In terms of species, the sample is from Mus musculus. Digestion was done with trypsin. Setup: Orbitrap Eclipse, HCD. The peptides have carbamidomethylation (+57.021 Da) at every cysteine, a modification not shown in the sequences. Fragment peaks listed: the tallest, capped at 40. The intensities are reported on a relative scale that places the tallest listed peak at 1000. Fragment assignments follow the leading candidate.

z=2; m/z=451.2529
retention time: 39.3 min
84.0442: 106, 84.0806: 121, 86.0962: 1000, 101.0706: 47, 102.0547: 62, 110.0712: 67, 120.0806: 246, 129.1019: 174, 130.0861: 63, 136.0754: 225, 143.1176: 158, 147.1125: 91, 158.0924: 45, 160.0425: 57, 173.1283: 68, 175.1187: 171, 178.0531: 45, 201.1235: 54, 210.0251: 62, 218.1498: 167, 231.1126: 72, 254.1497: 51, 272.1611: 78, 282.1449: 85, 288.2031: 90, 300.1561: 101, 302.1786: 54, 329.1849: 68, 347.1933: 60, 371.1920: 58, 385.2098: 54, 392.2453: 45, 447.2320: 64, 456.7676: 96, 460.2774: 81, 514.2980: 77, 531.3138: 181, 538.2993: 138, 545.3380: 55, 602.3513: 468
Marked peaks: {"E-H2O immonium": 84.04, "K-NH3 immonium": 84.08, "L/I immonium": 86.10, "E immonium": 102.05, "y1-H2O+": 129.10, "y1-NH3+": 130.09, "y1+": 147.11, "y2-NH3+": 201.12, "y2+": 218.15, "a3+": 272.16, "b3-H2O+": 282.14, "b3+": 300.16, "y3-H2O+": 329.18, "y3+": 347.19, "b4+": 371.19, "AALE internal": 385.21, "y4+": 460.28, "y5+": 531.31, "y6+": 602.35}
Interpretation: (fo)-ASIAALEAK
Estimated probability: 75%
Alternatives: AS(fo)IAALEAK (confidence 10%)